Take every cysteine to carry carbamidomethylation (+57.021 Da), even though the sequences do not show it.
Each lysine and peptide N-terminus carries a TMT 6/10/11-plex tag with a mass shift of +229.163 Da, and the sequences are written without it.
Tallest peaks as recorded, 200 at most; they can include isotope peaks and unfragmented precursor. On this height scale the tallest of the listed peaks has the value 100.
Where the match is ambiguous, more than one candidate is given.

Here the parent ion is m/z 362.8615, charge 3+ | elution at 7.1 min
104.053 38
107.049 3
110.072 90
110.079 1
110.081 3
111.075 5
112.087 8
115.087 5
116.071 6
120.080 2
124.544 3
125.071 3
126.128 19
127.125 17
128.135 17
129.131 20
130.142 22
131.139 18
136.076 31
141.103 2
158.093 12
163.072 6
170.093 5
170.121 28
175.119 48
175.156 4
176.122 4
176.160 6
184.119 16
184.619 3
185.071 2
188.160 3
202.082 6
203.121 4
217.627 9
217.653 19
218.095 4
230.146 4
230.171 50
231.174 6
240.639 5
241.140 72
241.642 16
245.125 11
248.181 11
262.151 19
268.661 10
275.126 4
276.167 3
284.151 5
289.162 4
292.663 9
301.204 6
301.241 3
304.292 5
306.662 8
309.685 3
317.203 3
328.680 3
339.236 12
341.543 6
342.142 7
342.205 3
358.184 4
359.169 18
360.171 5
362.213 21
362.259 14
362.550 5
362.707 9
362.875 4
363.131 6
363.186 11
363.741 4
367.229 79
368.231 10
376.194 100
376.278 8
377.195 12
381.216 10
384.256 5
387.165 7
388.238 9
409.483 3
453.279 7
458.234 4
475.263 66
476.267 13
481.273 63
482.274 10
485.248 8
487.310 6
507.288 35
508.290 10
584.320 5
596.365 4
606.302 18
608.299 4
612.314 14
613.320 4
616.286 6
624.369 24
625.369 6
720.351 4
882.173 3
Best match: HNMVNSR
Confidence: secure
Modified residues: only the fixed ones
Monoisotopic mass: 1085.5603 Da
Precursor mass error: +2.2 ppm
Bonds covered: 6 of 6
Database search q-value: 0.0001
Source protein: Sulfhydryl oxidase (Qsox2, D3ZP13)
Order not shown by the fragments: none
Annotated peaks: 104.053: immonium M, 110.072: immonium H, 111.075: immonium H iso1, 112.087: immonium R-NH3, 126.128: reporter ion, 127.125: reporter ion, 128.135: reporter ion, 129.131: reporter ion, 130.142: reporter ion, 131.139: reporter ion, 158.093: y1-NH3, 175.119: y1, 176.122: y1 iso1, 184.119: b1++, 184.619: b1++ iso1, 202.082: int. NS, 230.171: whole tag, 231.174: whole tag iso1, 241.140: b2++, 241.642: b2++ iso1, 245.125: y2-NH3, 262.151: y2, 306.662: b3++, 339.236: a1, 358.184: y3-H2O, 359.169: y3-NH3, 360.171: y3-NH3 iso1, 367.229: b1, 368.231: b1 iso1, 376.194: y3, 377.195: y3 iso1, 453.279: a2, 458.234: y4-NH3, 475.263: y4, 476.267: y4 iso1, 481.273: b2, 482.274: b2 iso1, 584.320: a3, 606.302: y5, 612.314: b3, 613.320: b3 iso1, 720.351: y6

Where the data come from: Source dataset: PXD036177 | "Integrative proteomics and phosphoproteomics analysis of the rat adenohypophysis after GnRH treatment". The biological material was derived from Rattus norvegicus. Conditions of this sample: material: adenohypophysis; multiplexed conditions: negative control and GnRH (gonadorelin) treated. The proteins were cleaved with trypsin. Spectra were acquired by HCD fragmentation; the instrument was Q Exactive HF.